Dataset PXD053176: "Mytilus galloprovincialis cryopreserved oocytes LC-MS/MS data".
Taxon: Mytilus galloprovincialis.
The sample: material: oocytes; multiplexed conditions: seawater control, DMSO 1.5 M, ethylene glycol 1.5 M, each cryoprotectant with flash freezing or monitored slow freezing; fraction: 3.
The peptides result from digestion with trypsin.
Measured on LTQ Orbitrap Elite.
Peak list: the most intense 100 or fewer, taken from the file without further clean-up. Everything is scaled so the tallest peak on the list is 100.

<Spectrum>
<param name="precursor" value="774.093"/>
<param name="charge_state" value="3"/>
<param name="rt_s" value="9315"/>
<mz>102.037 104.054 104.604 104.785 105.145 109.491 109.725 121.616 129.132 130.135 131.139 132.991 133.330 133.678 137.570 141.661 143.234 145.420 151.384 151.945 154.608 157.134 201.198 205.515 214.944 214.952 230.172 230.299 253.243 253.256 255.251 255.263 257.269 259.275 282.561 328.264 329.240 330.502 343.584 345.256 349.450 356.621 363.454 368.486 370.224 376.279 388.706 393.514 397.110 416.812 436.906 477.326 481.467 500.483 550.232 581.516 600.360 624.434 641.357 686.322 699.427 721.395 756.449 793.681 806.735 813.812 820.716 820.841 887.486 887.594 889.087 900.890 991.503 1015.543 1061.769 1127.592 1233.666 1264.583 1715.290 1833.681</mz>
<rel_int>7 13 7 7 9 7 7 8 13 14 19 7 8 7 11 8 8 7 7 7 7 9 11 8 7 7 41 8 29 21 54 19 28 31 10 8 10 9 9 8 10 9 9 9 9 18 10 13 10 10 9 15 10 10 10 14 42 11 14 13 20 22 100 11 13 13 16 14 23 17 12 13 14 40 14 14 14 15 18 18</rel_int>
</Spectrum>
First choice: (+229.16)-VVGDVGMAGVAIDSVEDTK(+229.16)
Confidence: 0.90
PTMs: a TMT 6/10/11-plex tag on the N-terminus and a TMT 6/10/11-plex tag on K19
Share of listed intensity explained: 33%
Bonds covered: 9 of 18
Order taken from the database: V2-D4, A8-G9, V10-V15, E16-D17
Fragment annotation: 376.279 (y1), 477.326 (y2), 721.395 (y4), 329.240 (b1), 600.360 (b4), 699.427 (b5), 756.449 (b6), 887.486 (b7), 1015.543 (b9), 104.054 (imm(M)), 230.172 (tag ion), 129.132 (reporter), 130.135 (reporter), 131.139 (reporter)